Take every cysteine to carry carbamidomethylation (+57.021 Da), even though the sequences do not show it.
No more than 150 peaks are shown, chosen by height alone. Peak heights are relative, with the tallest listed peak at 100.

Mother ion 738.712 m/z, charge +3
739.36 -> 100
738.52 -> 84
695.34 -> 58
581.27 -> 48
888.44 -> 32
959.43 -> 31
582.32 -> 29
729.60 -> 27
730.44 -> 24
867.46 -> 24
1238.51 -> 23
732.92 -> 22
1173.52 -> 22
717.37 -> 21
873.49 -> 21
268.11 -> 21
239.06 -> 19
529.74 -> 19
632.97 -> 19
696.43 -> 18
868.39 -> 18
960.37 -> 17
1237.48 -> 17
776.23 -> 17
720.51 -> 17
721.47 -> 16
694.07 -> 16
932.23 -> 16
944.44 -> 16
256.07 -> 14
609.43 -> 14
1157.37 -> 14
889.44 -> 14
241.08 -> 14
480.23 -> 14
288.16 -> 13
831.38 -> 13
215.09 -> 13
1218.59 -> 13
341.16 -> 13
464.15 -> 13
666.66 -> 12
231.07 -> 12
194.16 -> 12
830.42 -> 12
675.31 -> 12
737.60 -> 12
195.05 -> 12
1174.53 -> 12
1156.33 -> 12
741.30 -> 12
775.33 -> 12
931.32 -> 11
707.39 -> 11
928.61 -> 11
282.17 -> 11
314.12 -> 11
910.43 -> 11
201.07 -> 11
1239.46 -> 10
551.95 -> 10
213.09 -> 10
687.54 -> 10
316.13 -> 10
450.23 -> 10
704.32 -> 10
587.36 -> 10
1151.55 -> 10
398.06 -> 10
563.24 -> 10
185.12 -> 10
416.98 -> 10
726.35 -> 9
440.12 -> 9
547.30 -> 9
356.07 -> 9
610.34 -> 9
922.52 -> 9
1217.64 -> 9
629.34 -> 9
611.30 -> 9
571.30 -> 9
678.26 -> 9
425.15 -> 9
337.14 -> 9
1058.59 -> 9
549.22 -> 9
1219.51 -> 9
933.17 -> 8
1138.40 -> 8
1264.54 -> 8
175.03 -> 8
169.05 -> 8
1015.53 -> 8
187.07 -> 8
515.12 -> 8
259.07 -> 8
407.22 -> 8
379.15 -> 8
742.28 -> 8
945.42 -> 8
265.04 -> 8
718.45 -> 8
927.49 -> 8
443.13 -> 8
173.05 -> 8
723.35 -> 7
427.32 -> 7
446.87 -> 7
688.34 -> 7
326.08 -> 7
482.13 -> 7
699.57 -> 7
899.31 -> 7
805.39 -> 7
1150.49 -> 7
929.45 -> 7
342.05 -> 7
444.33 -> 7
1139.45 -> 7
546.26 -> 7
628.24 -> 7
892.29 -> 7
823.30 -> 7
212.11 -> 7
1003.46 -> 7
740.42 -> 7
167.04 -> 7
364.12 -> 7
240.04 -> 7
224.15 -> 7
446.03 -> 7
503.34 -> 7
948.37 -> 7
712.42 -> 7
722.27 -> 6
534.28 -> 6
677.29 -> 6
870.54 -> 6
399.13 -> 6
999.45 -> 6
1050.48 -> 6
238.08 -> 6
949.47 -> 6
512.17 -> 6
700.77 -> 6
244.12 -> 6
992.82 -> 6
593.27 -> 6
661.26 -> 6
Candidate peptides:
1. ESK(+8.01)EEETSIDVAGK(+8.01)PNEVTK(+8.01)	very high
PTMs: a heavy SILAC label on K3, a heavy SILAC label on K14 and a heavy SILAC label on K20 | Elemental formula: C73[13C]18H152N18[15N]6O38 | Monoisotopic mass: 2213.1125 Da | Explained intensity: 18% | Backbone bonds with an ion: 9 of 19 | Protein: Monocarboxylate transporter 1 (SLC16A1, P53985) | Taxon: Homo sapiens
Annotated peaks:
  256.07 y2
  482.13 b4
  529.74 y10^2+
  587.36 y11^2+
  628.24 b11^2+
  687.54 y13^2+ or b19^3+
  695.34 y6
  696.43 y6 M+1
  732.92 precursor-18^3+
  831.38 y7
  888.44 y8
  889.44 y8 M+1
  959.43 y9
  960.37 y9 M+1
  999.45 y18^2+
  1058.59 y10
  1156.33 b10
  1173.52 y11
  1174.53 y11 M+1

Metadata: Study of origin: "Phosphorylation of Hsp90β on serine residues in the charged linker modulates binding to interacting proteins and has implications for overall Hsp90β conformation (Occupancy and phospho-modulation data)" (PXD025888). In terms of species, the sample is from Homo sapiens. The spectra were recorded on Orbitrap Fusion. Expect fragment mass errors of up to 0.5 m/z.